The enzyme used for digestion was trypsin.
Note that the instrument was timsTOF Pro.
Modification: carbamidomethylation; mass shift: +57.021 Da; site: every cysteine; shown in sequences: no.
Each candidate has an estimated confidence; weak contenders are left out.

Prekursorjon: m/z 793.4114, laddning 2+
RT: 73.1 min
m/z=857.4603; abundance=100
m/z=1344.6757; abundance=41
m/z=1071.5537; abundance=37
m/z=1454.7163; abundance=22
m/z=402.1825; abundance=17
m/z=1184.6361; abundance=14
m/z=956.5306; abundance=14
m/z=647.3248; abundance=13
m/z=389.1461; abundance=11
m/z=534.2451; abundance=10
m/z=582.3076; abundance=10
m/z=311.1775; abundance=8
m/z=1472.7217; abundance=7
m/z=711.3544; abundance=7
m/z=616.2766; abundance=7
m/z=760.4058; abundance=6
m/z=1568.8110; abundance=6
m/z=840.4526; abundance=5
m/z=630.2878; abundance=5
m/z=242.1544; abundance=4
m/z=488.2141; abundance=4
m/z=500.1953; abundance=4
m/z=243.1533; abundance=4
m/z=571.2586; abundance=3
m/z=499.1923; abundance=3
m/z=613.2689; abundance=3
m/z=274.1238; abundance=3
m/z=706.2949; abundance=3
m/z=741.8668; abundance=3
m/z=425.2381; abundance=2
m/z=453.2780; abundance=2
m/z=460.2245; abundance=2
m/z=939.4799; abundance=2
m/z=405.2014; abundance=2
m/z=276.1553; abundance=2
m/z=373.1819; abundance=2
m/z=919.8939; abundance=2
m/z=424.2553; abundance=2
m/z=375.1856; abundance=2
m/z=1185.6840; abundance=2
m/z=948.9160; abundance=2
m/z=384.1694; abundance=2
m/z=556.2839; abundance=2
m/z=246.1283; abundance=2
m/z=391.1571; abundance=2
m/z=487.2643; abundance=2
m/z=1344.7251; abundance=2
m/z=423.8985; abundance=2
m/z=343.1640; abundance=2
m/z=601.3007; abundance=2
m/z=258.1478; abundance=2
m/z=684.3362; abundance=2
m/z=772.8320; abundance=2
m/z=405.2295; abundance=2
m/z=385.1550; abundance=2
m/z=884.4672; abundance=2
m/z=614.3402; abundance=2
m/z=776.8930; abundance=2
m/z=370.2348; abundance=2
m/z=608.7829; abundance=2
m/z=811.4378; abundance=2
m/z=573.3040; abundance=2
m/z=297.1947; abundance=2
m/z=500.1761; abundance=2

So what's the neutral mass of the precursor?
Result 1584.808 Da; calc: (m/z − 1.00728) × 2.

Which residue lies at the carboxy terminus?
Lysine, written K.

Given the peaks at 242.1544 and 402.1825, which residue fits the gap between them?
Here the gap is 160.0281, a match for cysteine (C) with carbamidomethylation with its residue mass of 160.0306.

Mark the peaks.
* 276.1553 = y2
* 405.2014 = y3
* 534.2451 = y4
* 647.3248 = y5
* 760.4058 = y6
* 857.4603 = y7
* 956.5306 = y8
* 1071.5537 = y9
* 1184.6361 = y10
* 1344.6757 = y11
* 1472.7217 = y12
* 242.1544 = b2
* 402.1825 = b3
* 630.2878 = b5
* 939.4799 = b8
* 258.1478 = y2-18
* 1454.7163 = y12-18
* 384.1694 = b3-18
* 385.1550 = b3-17
* 613.2689 = b5-17
* 711.3544 = b6-18
* 246.1283 = int. CL-28
* 274.1238 = int. CL
* 389.1461 = int. CLD
* 425.2381 = int. LDVP
* 488.2141 = int. CLDV

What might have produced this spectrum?
LQCLDVPILEEEK
Confidence: very strong
Alternatives: none found

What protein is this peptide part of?
trypsin (LOC106577462, A0A1S3N681, Salmo salar), residues 160 to 172 (shared; other genes: 2).

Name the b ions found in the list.
b2, b3, b5 and b8.